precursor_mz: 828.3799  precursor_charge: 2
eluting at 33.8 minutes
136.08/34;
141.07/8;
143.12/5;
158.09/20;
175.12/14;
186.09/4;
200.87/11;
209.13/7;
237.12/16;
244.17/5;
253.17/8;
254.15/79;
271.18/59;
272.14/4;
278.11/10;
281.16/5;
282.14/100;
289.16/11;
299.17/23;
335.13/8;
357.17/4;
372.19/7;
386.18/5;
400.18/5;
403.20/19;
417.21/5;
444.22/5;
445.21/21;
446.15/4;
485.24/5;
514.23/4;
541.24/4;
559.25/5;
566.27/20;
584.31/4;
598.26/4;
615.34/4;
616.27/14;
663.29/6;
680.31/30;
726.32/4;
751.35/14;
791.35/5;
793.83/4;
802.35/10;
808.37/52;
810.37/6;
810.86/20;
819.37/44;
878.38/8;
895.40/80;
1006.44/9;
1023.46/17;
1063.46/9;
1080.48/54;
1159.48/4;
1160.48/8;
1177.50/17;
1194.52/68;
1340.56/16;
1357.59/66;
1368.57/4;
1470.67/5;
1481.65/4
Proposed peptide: (cam)-QLYNGQSGANYNNR
Assignment confidence: 25%
Observed mass: 1654.745 Da
What each peak is: 175.12 y1, 289.16 y2, 403.20 y3, 566.27 y4, 680.31 y5, 751.35 y6, 808.37 y7, 895.40 y8, 1023.46 y9, 1080.48 y10, 1194.52 y11, 1357.59 y12, 1470.67 y13, 186.09 b1, 299.17 b2, 1481.65 b13, 272.14 y2-NH3, 386.18 y3-NH3, 663.29 y5-NH3, 791.35 y7-NH3, 878.38 y8-NH3, 1063.46 y10-NH3, 1177.50 y11-NH3, 1340.56 y12-NH3, 281.16 b2-H2O, 282.14 b2-NH3, 444.22 b3-H2O, 445.21 b3-NH3, 559.25 b4-NH3, 616.27 b5-NH3, 158.09 a1, 271.18 a2, 819.37 parent-H2O^2+, 278.11 int. YN, 335.13 int. YNG, 136.08 Y immonium

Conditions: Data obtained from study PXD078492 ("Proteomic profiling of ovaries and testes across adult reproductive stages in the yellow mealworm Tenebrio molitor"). Sample species: Tenebrio molitor. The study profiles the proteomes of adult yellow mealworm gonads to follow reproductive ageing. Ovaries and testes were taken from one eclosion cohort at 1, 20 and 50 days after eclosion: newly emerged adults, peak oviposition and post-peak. Sample details: material: ovary; time: 1 days post-eclosion. The protein sample was treated with trypsin for digestion. Which instrument and fragmentation? Q Exactive HF and HCD.